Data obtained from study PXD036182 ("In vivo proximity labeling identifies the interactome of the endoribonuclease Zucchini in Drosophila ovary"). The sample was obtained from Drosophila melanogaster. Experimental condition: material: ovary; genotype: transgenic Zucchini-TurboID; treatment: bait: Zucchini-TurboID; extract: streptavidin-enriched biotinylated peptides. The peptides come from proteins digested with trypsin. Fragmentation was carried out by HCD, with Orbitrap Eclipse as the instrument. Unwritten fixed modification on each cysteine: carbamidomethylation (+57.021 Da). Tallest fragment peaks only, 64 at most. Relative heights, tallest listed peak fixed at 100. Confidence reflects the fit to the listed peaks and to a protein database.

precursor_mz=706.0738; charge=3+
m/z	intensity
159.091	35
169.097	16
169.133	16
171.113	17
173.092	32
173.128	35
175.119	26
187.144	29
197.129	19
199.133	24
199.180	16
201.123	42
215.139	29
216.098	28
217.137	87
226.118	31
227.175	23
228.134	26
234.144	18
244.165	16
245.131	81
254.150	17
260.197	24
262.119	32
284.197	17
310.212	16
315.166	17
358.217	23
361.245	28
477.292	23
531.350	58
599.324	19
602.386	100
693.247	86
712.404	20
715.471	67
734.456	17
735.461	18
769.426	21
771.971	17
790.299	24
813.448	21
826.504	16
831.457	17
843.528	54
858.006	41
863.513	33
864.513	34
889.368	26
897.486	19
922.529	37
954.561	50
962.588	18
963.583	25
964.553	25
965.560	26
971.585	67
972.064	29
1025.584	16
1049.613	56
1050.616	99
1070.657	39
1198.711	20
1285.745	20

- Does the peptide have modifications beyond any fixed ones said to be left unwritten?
  None.

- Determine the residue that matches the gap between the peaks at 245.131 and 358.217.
  Delta = 113.086; match: leucine or isoleucine (L/I) (residue mass 113.084).

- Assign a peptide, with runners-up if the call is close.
  * MLLSATLTSQVQQLAGLTLK: 99%

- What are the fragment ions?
  602.386 is y6 | 217.137 is a2 | 245.131 is b2 | 715.471 is y7 | 971.585 is y9 | 531.350 is y5 | 843.528 is y8 | 954.561 is y9-NH3 | 201.123 is int. LS | 1070.657 is y10 | 173.128 is int. LS-CO | 173.092 is int. AT | 187.144 is int. TL-CO | 215.139 is int. TL | 361.245 is y3 | 216.098 is int. SQ | 228.134 is int. QV | 260.197 is y2 | 227.175 is int. LL | 358.217 is b3 | 477.292 is y9-H2O(2+) | 813.448 is b8-H2O | 712.404 is b7-H2O | 1198.711 is y11 | 1285.745 is y12 | 197.129 is int. TL-H2O | 599.324 is b6-H2O | 315.166 is int. SQV | 171.113 is int. GL | 831.457 is b8 | 199.180 is int. LL-CO | 826.504 is y8-NH3

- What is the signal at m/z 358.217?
  m/z 358.217 is identified as b3, representing the first 3 residues (MLL), charge 1+.

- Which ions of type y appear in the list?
  y2, y3, y5, y6, y7, y8, y9, y10, y11 and y12.

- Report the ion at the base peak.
  The peak at m/z 602.386 belongs to y6, i.e. the last 6 residues (AGLTLK), charge 1+.